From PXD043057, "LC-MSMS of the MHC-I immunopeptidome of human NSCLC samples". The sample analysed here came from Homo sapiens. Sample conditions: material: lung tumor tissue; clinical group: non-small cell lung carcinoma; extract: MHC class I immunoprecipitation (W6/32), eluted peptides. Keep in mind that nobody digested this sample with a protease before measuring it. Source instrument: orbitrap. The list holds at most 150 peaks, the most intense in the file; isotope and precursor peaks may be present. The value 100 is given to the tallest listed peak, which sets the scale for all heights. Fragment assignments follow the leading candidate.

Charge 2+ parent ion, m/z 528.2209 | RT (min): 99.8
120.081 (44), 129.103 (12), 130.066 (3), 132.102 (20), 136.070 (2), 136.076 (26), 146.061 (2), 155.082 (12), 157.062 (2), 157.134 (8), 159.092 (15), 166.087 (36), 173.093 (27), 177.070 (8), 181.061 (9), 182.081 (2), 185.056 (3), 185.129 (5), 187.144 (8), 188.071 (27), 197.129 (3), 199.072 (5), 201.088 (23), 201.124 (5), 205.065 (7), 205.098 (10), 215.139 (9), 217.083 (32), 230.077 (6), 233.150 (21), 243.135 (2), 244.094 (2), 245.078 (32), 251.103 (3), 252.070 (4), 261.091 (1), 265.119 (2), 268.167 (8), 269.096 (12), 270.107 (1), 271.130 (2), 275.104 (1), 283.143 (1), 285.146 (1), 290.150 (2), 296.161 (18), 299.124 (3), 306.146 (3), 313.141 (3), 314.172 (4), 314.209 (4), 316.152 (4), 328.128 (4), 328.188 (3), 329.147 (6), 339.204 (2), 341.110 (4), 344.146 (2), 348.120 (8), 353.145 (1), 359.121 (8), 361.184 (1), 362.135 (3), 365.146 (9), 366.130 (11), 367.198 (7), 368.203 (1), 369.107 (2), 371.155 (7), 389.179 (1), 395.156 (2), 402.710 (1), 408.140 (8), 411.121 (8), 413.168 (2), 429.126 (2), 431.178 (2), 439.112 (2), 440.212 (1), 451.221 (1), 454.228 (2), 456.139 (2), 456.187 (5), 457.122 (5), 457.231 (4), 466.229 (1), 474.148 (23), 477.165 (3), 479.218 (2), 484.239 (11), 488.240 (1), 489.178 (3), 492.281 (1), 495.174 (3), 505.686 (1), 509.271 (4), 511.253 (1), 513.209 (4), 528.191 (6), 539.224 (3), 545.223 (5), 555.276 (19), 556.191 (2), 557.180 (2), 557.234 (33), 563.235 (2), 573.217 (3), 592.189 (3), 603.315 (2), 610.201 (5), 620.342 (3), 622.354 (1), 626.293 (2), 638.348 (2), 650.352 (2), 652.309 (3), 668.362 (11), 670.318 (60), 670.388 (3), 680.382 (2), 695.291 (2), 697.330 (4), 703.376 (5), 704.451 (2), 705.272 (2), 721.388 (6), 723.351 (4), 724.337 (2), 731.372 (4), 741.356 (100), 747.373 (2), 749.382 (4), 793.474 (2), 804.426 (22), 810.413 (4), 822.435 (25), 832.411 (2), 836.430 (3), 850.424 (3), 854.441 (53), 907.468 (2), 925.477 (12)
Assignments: y1 +F 166.087; y2 +C 269.096; y6 697.330; b2 +DE 245.078; b3 +N 359.121; b4 +D 474.148; b5 +V 573.217; b3-18 341.110; b4-18 456.139; b4-17 457.122; b5-17 556.191; a2 217.083; a5 545.223; F immonium 120.081
What it could be:
  DENDVITCF - 0.99
Chemical formula: C44H66N10O18S
Theoretical neutral mass: 1054.4277 Da
Mass error: -0.5 ppm
From protein: Heterogeneous nuclear ribonucleoprotein U (HNRNPU, Q00839)
Residues: 401-409
Species: Homo sapiens
Residues the ladder does not order: D1-E2, I6-T7